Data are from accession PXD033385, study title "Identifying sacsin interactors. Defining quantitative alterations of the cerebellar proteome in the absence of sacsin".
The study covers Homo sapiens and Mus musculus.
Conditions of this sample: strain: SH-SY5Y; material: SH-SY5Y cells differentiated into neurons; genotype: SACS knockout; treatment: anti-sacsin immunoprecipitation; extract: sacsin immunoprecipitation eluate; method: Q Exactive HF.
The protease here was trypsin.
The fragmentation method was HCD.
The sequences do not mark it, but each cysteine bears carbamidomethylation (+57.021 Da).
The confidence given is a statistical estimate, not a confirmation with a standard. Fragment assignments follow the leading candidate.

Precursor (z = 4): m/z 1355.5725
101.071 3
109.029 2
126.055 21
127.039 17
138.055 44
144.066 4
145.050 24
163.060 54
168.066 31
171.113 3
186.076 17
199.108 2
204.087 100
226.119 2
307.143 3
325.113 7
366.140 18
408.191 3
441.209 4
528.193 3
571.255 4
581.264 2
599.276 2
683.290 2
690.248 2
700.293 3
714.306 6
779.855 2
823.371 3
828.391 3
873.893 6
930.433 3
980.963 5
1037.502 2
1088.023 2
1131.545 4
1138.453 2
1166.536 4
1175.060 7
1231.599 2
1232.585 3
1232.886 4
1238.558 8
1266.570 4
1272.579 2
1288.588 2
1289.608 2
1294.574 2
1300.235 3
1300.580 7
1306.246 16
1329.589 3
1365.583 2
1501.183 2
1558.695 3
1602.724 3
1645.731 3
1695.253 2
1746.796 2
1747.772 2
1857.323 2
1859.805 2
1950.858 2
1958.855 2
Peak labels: [(307.14, "y2 +CK"), (408.19, "y3 +T"), (571.26, "y4 +Y"), (700.29, "y5 +E"), (828.39, "y6 +K"), (1166.54, "y9 +NSH"), (1329.59, "y10 +Y"), (1558.70, "y12 +TQ"), (779.86, "y12^2"), (1645.73, "y13 +S"), (823.37, "y13^2"), (1746.80, "y14 +T"), (873.89, "y14^2"), (930.43, "y15^2 +L"), (980.96, "y16^2 +T"), (1037.50, "y17^2 +L"), (1088.02, "y18^2 +T"), (1131.55, "y19^2 +S"), (1175.06, "y20^2 +S"), (1231.60, "y21^2 +L"), (199.11, "b2 +TP"), (441.21, "b4 +QN"), (599.28, "b6 +SA"), (714.31, "b7 +D"), (1138.45, "b10 +CTY"), (1365.58, "b12 +NL"), (581.26, "b6-H2O"), (1950.86, "b18-NH3"), (1695.25, "b30-H2O^2"), (171.11, "a2"), (138.06, "HexNAc fragment oxonium"), (144.07, "HexNAc fragment oxonium"), (168.07, "HexNAc-2H2O oxonium"), (186.08, "HexNAc-H2O oxonium"), (204.09, "HexNAc oxonium"), (366.14, "HexHexNAc oxonium"), (528.19, "Hex2HexNAc oxonium"), (1238.56, "Y0^3"), (1306.25, "Y1^3"), (1857.32, "Y0^2"), (1958.86, "Y1^2"), (226.12, "PQ internal"), (101.07, "imm(Q)")]
Suggested sequence: TPQNSADCTYNLSSTLTLTSTQYNSHKEYTCK, glycosylated (about 1705 Da of glycan, composition uncertain), taking the precursor as the M+1 isotope peak 0.90